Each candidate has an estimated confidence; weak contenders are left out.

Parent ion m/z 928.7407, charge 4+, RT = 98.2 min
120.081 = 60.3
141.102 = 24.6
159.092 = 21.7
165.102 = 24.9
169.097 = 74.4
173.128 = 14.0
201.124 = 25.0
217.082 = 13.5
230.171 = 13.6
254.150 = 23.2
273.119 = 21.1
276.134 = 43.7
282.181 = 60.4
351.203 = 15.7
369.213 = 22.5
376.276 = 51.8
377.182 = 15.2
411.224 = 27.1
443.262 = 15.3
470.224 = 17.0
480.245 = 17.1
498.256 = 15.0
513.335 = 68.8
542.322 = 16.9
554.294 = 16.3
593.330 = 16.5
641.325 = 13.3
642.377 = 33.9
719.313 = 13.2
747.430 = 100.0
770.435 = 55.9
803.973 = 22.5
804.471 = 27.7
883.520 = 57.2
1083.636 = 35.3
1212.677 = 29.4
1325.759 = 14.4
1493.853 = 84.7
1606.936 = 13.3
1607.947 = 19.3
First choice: FQTSSWQSLPALSGQSEATVLPALESILQEHK[TMT6plex], probability 0.90
Formula: C163[13C]4H264N41[15N]O53
Monoisotopic mass: 3710.9358 Da
Explained intensity: 89%
Bond coverage: 12 of 31
Protein: Carboxysome assembly protein CcmM (ccmM, Q03513)
Protein's organism: Synechococcus elongatus
Explained peaks: Imm-F at 120.08; PA-CO internal at 141.10; Imm-W at 159.09; PA internal at 169.10; SL-CO internal at 173.13; SL internal at 201.12; SE internal at 217.08; whole tag at 230.17; SGQ internal at 273.12; b2+ at 276.13; LPA internal at 282.18; SLPA internal at 369.21; y1+ at 376.28; b3+ at 377.18; PALE internal at 411.22; PALES internal at 498.26; y2+ at 513.34; y7++ at 542.32; PALSGQ internal at 554.29; y3+ at 642.38; b6-H2O+ at 719.31; y11++ at 747.43; y4+ at 770.44; y12++ at 803.97; y12++ 13C at 804.47; y5+ at 883.52; y7+ at 1083.64; y8+ at 1212.68; y9+ at 1325.76; y11+ at 1493.85; y12+ at 1606.94; y12+ 13C at 1607.95

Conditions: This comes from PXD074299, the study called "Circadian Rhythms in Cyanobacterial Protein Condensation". Organism: Synechococcus elongatus PCC 7942 = FACHB-805. Recorded for this sample: strain: PCC 7942; time: dawn; extract: soluble supernatant fraction. Enzyme: trypsin. The instrument in this experiment was Orbitrap Fusion Lumos; ions were fragmented by HCD.